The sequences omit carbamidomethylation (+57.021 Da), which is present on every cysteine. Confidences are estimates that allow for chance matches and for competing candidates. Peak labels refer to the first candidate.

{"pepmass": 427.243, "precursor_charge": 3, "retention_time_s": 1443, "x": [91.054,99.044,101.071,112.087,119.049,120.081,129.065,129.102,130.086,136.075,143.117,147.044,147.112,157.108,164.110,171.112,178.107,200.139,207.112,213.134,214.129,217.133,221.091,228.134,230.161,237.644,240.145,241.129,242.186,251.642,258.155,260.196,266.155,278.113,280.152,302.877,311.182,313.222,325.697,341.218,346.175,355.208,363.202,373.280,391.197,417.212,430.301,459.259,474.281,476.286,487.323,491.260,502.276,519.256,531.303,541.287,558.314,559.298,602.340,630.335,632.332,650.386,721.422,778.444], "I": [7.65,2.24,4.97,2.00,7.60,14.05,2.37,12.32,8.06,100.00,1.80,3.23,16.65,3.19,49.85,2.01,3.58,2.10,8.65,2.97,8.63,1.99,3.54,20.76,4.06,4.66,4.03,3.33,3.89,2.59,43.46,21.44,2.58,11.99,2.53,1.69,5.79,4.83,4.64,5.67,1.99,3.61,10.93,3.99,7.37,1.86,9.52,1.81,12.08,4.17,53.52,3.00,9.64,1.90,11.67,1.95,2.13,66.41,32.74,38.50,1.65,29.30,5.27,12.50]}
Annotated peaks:
* 101.071 = int(GA-CO)
* 112.087 = R-NH3 immonium
* 120.081 = F immonium
* 129.065 = int(GA)
* 129.102 = y1-H2O
* 130.086 = y1-NH3
* 136.075 = Y immonium
* 143.117 = int(GL-CO)
* 147.112 = y1
* 171.112 = int(GL)
* 178.107 = b3++
* 221.091 = int(YG)
* 228.134 = int(GGL)
* 230.161 = a2
* 240.145 = b2-H2O
* 241.129 = b2-NH3
* 242.186 = y2-H2O
* 251.642 = b4++
* 258.155 = b2
* 260.196 = y2
* 278.113 = int(YGG)
* 280.152 = b5++
* 325.697 = y6++
* 341.218 = int(GGLL)
* 346.175 = int(TPF)
* 355.208 = b3
* 373.280 = y3
* 391.197 = int(YGGL)
* 430.301 = y4
* 474.281 = a4
* 487.323 = y5
* 502.276 = b4
* 531.303 = a5
* 541.287 = b5-H2O
* 559.298 = b5
* 602.340 = a6
* 630.335 = b6
* 650.386 = y6
* 721.422 = y7
* 778.444 = y8
Possible peptides:
1. RTPFGAYGGLLK 0.99
Modifications: none; Chemical formula: C60H94N16O15; Theoretical neutral mass: 1278.7085 Da; Matched intensity: 81%; Protein: 3-ketoacyl-CoA thiolase, mitochondrial (Acaa2, Q8BWT1); Order not fixed by the main ion series: R1-T2

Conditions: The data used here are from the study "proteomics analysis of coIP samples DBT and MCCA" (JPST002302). The sample derives from Mus musculus. Proteolysis was carried out with trypsin. Recorded with HCD fragmentation (instrument: Q Exactive).